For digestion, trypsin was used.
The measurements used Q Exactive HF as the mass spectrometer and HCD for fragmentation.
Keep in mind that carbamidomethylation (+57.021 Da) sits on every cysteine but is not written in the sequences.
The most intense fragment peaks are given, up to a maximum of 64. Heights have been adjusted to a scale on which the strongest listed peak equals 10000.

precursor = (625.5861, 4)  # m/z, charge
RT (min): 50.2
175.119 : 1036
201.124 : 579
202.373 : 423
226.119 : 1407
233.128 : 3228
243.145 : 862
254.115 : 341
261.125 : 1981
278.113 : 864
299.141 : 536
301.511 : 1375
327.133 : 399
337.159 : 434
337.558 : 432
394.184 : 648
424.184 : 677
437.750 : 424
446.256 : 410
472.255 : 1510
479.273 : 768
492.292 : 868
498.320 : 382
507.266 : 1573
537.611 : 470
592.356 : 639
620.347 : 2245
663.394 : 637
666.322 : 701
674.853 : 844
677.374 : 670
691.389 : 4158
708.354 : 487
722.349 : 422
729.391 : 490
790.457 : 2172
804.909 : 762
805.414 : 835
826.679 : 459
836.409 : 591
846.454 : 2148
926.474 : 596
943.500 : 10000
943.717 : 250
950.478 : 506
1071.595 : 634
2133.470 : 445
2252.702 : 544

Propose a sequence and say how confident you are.
AGAHGLLAVTPYYNKPPQEGLFR
Certainty: high
Could also be: none found

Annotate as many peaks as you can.
y1: 175.12
y4: 492.29
y7: 846.45
y8: 943.50
y8^2: 472.26
y9: 1071.60
y11^2: 674.85
y13^2: 804.91
b4: 337.16
b5: 394.18
b6: 507.27
b7: 620.35
b8: 691.39
b9: 790.46
b10^2: 446.26
y8-17: 926.47
a6: 479.27
a7: 592.36
a8: 663.39
VT internal: 201.12
PQ internal: 226.12
PY-28 internal: 233.13
NK internal: 243.15
PY internal: 261.13
YN internal: 278.11
YY-28 internal: 299.14
YY internal: 327.13
PYY internal: 424.18
PYYNK internal: 666.32
y13^2 M+1: 805.41